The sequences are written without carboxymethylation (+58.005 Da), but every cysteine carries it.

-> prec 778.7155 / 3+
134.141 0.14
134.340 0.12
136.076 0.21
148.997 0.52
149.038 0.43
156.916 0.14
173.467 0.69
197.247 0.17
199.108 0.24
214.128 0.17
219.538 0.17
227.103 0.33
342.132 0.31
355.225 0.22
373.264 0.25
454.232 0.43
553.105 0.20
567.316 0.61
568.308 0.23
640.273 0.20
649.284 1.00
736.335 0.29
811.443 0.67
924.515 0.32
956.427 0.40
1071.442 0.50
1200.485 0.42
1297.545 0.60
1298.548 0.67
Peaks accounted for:
373.264,y3
736.335,y6
956.427,y8
1071.442,y9
1200.485,y10
1297.545,y11
649.284,y11²⁺
454.232,b4
567.316,b5
811.443,b7
924.515,b8
640.273,y11-H2O²⁺
199.108,internal PE-CO
227.103,internal PE
342.132,internal PED
136.076,immonium Y
1298.548,y11 isotope
Possible identities:
- PDLQLPFLLPEDGYSCDVVR (prob. 90%)
Modifications: only the fixed ones; Formula: C105H160N24O34S; Calculated monoisotopic mass: 2333.1249 Da; Error: -0.1 ppm; Share of listed intensity explained: 70%; Bonds covered: 10 of 19; Protein: Afadin (AFDN, P55196); Location: 927-946; Protein's organism: Homo sapiens; Termini: one end was not made by the enzyme; Stretches of unproven order: P1-Q4, P6-F7, G13-Y14, S15-D17, V18-R20

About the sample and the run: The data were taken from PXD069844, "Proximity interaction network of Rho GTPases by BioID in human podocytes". Taxonomy: Homo sapiens. Conditions of this sample: material: immortalized podocytes, streptavidin pulldown; treatment: BioID bait Rac1; genotype: wild type. The proteins were cleaved with trypsin. Spectra from Orbitrap Fusion.